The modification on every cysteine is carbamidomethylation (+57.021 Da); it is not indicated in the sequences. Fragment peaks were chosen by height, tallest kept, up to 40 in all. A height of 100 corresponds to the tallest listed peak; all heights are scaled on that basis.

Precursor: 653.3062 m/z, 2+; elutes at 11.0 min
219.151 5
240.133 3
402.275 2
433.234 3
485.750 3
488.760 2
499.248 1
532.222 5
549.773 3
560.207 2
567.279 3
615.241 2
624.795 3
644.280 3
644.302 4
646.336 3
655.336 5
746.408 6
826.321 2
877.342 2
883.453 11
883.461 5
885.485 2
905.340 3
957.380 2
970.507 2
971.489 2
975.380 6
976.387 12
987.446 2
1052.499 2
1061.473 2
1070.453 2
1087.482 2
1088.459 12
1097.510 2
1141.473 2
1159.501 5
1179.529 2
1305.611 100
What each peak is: 402.275: y4; 746.408: y7; 883.461: y8; 970.507: y9; 485.750: y9^2; 567.279: y10^2; 624.795: y11^2; 560.207: b5; 975.380: b9; 1088.459: b10; 1159.501: b11; 433.234: y8-18^2; 957.380: b9-18; 1070.453: b10-18; 1141.473: b11-18; 644.302: parent-18^2; 1305.611: parent
Best hit: GDYSHTNEAIAK 99%
Modifications: none; Chemical formula: C55H84N16O21; Precursor mass error: -1.4 ppm; Explained intensity: 68%; Backbone bonds with an ion: 9 of 11; Protein match: Polyketide cyclase / dehydrase and lipid transport (SAMN05444388_102329, A0A1M5J055); Residues: 283-294; Neutral mass: 1304.598 Da; Order not shown by the fragments: T6-E8

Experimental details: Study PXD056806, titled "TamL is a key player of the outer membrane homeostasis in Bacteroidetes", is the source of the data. Sample: Flavobacterium johnsoniae. Sample details: medium: CYE medium. Protease: trypsin. Acquired on timsTOF Pro.